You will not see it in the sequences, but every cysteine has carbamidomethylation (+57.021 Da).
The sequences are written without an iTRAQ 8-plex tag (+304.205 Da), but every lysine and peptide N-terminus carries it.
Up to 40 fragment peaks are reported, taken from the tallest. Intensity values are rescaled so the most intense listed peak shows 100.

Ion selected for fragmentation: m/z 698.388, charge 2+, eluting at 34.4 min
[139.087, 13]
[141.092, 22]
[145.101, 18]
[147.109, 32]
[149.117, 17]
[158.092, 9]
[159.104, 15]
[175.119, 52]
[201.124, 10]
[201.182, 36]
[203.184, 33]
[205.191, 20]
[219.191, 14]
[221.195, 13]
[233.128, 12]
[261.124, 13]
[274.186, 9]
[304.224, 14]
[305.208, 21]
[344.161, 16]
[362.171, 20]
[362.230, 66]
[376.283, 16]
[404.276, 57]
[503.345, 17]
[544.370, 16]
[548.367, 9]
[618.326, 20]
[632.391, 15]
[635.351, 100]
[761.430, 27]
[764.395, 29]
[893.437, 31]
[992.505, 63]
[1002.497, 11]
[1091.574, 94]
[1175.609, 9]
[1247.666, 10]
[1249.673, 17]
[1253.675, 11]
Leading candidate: VVEEPYTVR
Confidence in the match: 0.99
Monoisotopic mass: 1394.7712 Da; Bonds covered: 6 of 8; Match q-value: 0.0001; Observed mass: 1394.761 Da
Peak identities:
[139.087, 13] none
[141.092, 22] none
[145.101, 18] none
[147.109, 32] none
[149.117, 17] none
[158.092, 9] y1-NH3
[159.104, 15] none
[175.119, 52] y1
[201.124, 10] internal TV
[201.182, 36] none
[203.184, 33] none
[205.191, 20] none
[219.191, 14] none
[221.195, 13] none
[233.128, 12] internal PY-CO
[261.124, 13] internal PY
[274.186, 9] y2
[304.224, 14] none
[305.208, 21] none
[344.161, 16] internal PYT-H2O
[362.171, 20] internal PYT
[362.230, 66] none
[376.283, 16] a1
[404.276, 57] b1
[503.345, 17] b2
[544.370, 16] none
[548.367, 9] none
[618.326, 20] y5-NH3
[632.391, 15] b3
[635.351, 100] y5
[761.430, 27] b4
[764.395, 29] y6
[893.437, 31] y7
[992.505, 63] y8
[1002.497, 11] none
[1091.574, 94] none
[1175.609, 9] none
[1247.666, 10] none
[1249.673, 17] none
[1253.675, 11] none

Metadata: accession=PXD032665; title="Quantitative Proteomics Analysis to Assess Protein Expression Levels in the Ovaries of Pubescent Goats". Material from Capra hircus was analysed. Recorded for this sample: strain: Anhui white goat; material: ovary; itraq mix: prepubertal and pubertal ovaries. Proteolytic enzyme: trypsin. Acquired on Q Exactive HF.